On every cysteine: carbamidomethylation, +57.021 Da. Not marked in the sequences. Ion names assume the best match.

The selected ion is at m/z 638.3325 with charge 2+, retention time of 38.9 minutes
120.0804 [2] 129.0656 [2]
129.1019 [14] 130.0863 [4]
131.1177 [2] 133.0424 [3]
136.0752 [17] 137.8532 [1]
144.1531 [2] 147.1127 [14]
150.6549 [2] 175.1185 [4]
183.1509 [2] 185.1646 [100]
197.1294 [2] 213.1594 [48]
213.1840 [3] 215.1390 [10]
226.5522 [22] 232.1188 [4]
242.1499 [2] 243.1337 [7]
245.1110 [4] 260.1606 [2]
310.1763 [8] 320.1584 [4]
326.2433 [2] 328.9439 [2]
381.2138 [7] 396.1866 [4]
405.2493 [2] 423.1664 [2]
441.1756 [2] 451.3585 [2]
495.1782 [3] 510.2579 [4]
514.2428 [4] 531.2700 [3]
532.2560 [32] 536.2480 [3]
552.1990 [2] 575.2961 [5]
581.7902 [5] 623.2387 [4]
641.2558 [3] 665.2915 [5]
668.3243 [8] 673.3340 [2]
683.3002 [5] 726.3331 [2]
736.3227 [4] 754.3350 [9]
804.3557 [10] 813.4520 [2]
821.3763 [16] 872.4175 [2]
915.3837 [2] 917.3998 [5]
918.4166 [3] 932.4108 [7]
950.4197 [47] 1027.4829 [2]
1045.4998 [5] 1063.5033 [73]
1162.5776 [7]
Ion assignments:
y1-H2O: 129.1019
y1-NH3: 130.0863
immonium Y: 136.0752
y1: 147.1127
a2: 185.1646
b2: 213.1594
internal-IE-CO: 215.1390
internal-IE: 243.1337
y2: 310.1763
b3: 326.2433
y3: 381.2138
internal-IEH[+15.9949]: 396.1866
internal-EH[+15.9949]GT: 441.1756
y4: 510.2579
y9 2+: 532.2560
y10 2+: 581.7902
y6: 668.3243
y7-NH3: 804.3557
y7: 821.3763
y8-H2O: 932.4108
y8: 950.4197
y9-H2O: 1045.4998
y9: 1063.5033
y10: 1162.5776
Best hit: IVIEH[+15.9949]GTEAYK
Confidence: weak
Alternative assignments: LVIEH[+15.9949]GTEAYK [weak]
Measured neutral mass: 1274.650 Da

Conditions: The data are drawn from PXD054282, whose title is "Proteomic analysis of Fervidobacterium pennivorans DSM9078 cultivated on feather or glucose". Organism of origin: Fervidobacterium pennivorans DSM 9078. Enzyme used for proteolysis: trypsin. The measurements were made on Orbitrap Exploris 480.